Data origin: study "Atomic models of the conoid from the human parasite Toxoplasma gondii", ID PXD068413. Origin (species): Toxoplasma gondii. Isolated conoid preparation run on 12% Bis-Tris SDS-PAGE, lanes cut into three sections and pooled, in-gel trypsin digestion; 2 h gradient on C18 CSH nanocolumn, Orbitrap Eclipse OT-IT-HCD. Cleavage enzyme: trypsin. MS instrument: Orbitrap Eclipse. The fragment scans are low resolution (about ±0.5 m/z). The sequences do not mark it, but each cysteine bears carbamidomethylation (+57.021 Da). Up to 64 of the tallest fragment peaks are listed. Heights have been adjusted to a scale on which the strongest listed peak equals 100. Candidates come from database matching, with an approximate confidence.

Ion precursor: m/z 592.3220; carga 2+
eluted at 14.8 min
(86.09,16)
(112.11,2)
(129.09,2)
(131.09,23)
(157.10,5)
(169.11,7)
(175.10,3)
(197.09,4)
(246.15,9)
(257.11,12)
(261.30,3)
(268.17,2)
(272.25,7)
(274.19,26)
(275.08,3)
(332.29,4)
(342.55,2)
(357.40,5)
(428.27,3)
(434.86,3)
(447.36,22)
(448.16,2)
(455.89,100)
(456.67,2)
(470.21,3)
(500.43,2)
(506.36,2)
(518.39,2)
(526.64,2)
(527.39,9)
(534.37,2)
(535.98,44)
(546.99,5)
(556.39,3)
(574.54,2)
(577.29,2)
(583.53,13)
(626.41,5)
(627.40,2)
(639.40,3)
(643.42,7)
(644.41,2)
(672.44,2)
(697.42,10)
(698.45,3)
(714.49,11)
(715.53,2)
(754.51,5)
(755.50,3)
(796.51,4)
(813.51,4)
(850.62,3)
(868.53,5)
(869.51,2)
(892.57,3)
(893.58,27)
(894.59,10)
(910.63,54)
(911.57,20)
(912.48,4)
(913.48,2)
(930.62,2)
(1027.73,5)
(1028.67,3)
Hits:
#1 LCPVASQRPR (0.99)
PTMs: only the fixed ones
Calculated mass: 1182.6292 Da
Error: +0.2 ppm
Matched intensity: 68%
Cleavages seen: 9 of 9
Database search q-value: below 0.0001
Source protein: Bacterial surface antigen (D15) domain-containing protein (TGRH88_033940, A0A7J6K682)
Protein positions: 182-191
Species: Toxoplasma gondii
Annotation: 157.10 (y1-18) | 175.10 (y1) | 246.15 (a2) | 272.25 (y2) | 274.19 (b2) | 428.27 (y3) | 455.89 (y8^2) | 470.21 (b4) | 535.98 (y9^2) | 556.39 (y4) | 583.53 (prec-18^2) | 626.41 (y5-17) | 627.40 (y5-17 iso1) | 643.42 (y5) | 644.41 (y5 iso1) | 697.42 (y6-17) | 698.45 (y6-17 iso1) | 714.49 (y6) | 715.53 (y6 iso1) | 796.51 (y7-17) | 813.51 (y7) | 892.57 (y8-18) | 893.58 (y8-17) | 894.59 (y8-17 iso1) | 910.63 (y8) | 911.57 (y8 iso1)